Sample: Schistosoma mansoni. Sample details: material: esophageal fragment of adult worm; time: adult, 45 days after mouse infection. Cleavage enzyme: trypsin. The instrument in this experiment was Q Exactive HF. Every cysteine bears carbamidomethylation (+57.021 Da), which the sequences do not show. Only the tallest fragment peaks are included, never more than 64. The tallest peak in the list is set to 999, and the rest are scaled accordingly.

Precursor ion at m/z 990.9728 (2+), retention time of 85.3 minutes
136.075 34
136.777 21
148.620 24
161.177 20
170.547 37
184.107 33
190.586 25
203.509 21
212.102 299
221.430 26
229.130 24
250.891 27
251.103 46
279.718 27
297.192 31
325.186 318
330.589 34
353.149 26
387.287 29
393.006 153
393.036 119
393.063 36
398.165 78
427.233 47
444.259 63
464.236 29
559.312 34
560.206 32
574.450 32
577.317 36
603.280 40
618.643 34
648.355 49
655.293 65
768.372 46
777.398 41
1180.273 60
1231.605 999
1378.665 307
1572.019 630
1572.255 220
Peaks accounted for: y4+ = 464.24; y5+ = 577.32; y6+ = 648.36; y7+ = 777.40; y11+ = 1231.61; y12+ = 1378.67; b5+ = 603.28; y5-H2O+ = 559.31; a2+ = 251.10; int(PNL) = 325.19; int(PDLEEA) = 655.29; imm(Y) = 136.08
Putative peptide: DYPNLFPDLEEALSTEK
Confidence: fairly high
PTMs: none | Elemental formula: C89H133N19O32 | Theoretical neutral mass: 1979.9364 Da | Precursor error: -2.7 ppm | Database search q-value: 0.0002 | Organism: Schistosoma mansoni | Residues the ladder does not order: D1-L5, P7-E10, S14-K17